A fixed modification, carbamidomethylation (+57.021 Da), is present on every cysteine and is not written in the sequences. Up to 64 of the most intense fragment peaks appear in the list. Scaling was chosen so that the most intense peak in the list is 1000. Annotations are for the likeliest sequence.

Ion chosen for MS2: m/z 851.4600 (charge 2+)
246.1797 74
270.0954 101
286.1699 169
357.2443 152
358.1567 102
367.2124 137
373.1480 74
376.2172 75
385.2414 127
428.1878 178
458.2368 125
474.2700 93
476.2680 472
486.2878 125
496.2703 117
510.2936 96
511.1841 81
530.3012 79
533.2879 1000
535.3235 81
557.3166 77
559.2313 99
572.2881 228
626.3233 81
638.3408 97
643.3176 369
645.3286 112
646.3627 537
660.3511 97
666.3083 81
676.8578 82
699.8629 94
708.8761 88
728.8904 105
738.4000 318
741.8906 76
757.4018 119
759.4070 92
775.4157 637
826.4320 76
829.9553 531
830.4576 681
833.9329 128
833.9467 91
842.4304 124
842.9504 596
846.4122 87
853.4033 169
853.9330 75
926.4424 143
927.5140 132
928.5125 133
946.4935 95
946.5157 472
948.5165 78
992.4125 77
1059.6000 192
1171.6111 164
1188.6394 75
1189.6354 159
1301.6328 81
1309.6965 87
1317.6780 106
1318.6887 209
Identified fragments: 246.1797 (y2 +VK) | 476.2680 (y4 +TE) | 533.2879 (y5 +G) | 646.3627 (y6 +I) | 775.4157 (y7 +E) | 946.5157 (y8 +K(+43.01)) | 1059.6000 (y9 +L) | 530.3012 (y9 2+) | 1188.6394 (y10 +E) | 1317.6780 (y11 +E) | 708.8761 (y12 2+ +V) | 759.4070 (y13 2+ +T) | 286.1699 (b3 +LAT) | 385.2414 (b4 +V) | 643.3176 (b6 +EE) | 927.5140 (b8 +LK(+43.01)) | 757.4018 (y7-H2O) | 928.5125 (y8-H2O) | 1171.6111 (y10-NH3) | 699.8629 (y12-H2O 2+) | 496.2703 (b5-H2O) | 738.4000 (b7-H2O) | 1309.6965 (b12-H2O) | 357.2443 (a4) | 842.9504 (prec-NH3 2+) | 358.1567 (int. VEE)
Match: LATVEELK(+43.01)EIGTEVK (90%)
Elemental formula: C74H128N18O27
Error: -8.3 ppm

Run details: Peptides were generated by digestion with trypsin. The data come from timsTOF Pro.